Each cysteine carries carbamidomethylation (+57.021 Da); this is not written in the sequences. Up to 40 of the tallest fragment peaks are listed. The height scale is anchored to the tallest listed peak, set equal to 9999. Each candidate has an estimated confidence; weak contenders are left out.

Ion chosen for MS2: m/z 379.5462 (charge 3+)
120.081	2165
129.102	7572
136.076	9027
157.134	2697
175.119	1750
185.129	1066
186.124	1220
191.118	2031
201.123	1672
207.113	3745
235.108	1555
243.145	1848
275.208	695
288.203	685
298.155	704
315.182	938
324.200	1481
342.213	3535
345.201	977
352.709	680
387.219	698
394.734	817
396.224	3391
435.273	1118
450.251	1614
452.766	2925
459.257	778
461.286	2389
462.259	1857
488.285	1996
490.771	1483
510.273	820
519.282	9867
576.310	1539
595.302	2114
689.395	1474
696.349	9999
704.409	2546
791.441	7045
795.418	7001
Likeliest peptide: VGGKVTCFLR
Chance of being right: 0.99
Mods: only the fixed ones; Theoretical neutral mass: 1135.6172 Da; Error: -0.4 ppm; Measured neutral mass: 1135.617 Da; Order not fixed by the main ion series: none
Interpreted peaks: 120.081 is immonium F, 129.102 is a2, 175.119 is y1, 186.124 is a3, 201.123 is internal-VT, 243.145 is internal-GGK, 288.203 is y2, 298.155 is y4++, 324.200 is b4-H2O, 342.213 is b4, 435.273 is y3, 462.259 is y7++, 490.771 is y8++, 510.273 is y9-H2O++, 519.282 is y9++, 595.302 is y4, 696.349 is y5, 795.418 is y6

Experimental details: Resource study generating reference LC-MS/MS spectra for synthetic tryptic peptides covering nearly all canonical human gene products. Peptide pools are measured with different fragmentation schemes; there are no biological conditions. Sample details: run type: standard. Fragmentation: HCD. These are synthetic peptides, not a digest.